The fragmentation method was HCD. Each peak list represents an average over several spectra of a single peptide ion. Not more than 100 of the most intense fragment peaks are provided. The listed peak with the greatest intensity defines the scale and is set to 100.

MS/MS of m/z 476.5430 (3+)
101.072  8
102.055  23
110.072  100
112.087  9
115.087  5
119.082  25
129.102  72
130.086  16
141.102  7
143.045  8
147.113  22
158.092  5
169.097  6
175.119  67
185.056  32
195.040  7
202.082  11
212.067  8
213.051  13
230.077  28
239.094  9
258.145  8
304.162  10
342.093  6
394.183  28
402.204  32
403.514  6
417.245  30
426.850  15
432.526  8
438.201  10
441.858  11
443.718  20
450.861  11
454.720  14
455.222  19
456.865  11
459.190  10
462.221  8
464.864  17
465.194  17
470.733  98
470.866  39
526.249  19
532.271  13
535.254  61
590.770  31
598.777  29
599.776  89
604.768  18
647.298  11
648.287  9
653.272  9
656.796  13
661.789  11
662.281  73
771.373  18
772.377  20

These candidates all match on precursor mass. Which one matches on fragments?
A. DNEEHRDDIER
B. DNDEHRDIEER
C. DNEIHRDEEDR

DNEEHRDDIER, choice A.

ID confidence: 99%
Fragment assignments: 102.055 [E immonium], 110.072 [H immonium], 112.087 [R-NH3 immonium], 158.092 [y1-NH3], 175.119 [y1], 202.082 [a2], 212.067 [b2-H2O], 213.051 [b2-NH3], 230.077 [b2], 304.162 [y2], 342.093 [b3-NH3], 402.204 [y6 2+], 417.245 [y3], 438.201 [y10 3+], 462.221 [y7-NH3 2+], 470.733 [y7 2+], 470.866 [precursor-NH3 3+], 526.249 [y8-H2O 2+], 532.271 [y4], 535.254 [y8 2+], 590.770 [y9-H2O 2+], 599.776 [y9 2+], 647.298 [y5], 648.287 [y10-NH3 2+], 656.796 [y10 2+]